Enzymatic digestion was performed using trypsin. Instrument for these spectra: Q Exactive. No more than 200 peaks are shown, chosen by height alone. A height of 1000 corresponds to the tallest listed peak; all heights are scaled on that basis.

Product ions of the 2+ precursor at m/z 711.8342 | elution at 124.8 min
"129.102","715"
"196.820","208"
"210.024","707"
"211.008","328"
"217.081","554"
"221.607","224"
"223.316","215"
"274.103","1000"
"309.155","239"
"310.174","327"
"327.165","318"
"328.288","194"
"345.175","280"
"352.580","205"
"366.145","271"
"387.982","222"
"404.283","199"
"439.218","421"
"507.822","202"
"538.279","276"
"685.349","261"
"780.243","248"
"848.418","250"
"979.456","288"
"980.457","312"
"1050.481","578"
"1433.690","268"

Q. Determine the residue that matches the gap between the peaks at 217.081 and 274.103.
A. Gap: 57.022 | Match: glycine (G) | Residue mass: 57.021

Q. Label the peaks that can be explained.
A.
| m/z | ion |
|---|---|
| 310.174 | y2 |
| 439.218 | y3 |
| 538.279 | y4 |
| 685.349 | y5 |
| 848.418 | y6 |
| 979.456 | y7 |
| 1050.481 | y8 |
| 217.081 | b2 |
| 274.103 | b3 |
| 129.102 | y1-H2O |
| 366.145 | int(AMY) |
| 980.457 | y7 isotope |

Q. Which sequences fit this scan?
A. TDGVAMYFVEYK
Conf.: 0.99